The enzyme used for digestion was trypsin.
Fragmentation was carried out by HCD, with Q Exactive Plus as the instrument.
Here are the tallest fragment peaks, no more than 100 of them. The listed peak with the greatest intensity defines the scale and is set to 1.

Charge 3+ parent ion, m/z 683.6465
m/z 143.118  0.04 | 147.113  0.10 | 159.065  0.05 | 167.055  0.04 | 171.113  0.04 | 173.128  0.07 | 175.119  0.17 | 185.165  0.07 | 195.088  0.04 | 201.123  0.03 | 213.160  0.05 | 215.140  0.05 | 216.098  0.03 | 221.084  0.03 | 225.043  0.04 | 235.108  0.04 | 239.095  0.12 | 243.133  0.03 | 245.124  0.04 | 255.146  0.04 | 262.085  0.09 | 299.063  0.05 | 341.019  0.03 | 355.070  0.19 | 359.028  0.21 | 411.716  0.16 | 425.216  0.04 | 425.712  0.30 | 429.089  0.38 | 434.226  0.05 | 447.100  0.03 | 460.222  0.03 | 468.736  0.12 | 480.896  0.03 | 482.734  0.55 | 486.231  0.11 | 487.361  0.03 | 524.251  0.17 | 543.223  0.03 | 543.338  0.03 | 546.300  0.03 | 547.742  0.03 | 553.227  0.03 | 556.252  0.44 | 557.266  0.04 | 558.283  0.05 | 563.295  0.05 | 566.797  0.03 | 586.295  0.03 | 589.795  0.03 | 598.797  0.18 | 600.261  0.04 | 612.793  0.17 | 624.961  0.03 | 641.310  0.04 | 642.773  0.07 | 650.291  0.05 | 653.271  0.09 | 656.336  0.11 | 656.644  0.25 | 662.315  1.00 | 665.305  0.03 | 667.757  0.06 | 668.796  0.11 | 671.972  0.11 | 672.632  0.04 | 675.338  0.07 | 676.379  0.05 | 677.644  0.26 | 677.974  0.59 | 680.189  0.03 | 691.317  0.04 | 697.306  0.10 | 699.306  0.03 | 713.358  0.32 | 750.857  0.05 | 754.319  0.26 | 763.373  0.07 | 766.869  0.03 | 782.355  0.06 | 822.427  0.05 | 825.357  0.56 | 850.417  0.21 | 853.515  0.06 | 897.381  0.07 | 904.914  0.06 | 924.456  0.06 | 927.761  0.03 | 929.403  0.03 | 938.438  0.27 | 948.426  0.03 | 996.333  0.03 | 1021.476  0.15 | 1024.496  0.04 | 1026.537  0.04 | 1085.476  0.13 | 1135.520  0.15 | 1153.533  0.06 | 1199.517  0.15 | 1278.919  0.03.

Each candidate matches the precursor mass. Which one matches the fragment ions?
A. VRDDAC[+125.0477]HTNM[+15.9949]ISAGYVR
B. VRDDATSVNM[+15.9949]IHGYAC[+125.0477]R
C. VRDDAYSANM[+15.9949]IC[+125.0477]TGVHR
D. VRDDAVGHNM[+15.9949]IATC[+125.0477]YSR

VRDDAVGHNM[+15.9949]IATC[+125.0477]YSR, candidate D.

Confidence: 0.99
Annotation: 143.118 [int AV-CO] | 171.113 [int AV] | 175.119 [y1+] | 195.088 [int GH] | 235.108 [b4-NH3++] | 245.124 [y2-NH3+] | 262.085 [int NM[+15.9949]] | 425.216 [y3+] | 425.712 [b8++] | 482.734 [b9++] | 486.231 [b4+] | 547.742 [b10-NH3++] | 556.252 [b10++] | 557.266 [b5+] | 600.261 [y9++] | 612.793 [b11++] | 653.271 [y4+] | 656.336 [b6+] | 662.315 [prec-CH4SO+++] | 665.305 [y11-CH4SO++] | 668.796 [y10++] | 677.644 [prec-H2O+++] | 677.974 [prec-NH3+++] | 697.306 [y11++] | 713.358 [b7+] | 754.319 [y5+] | 782.355 [y13++] | 822.427 [a8+] | 825.357 [y6+] | 850.417 [b8+] | 897.381 [y15++] | 929.403 [b16-NH3++] | 938.438 [y7+] | 1021.476 [y8-CH4SO+] | 1085.476 [y8+] | 1135.520 [y9-CH4SO+] | 1199.517 [y9+]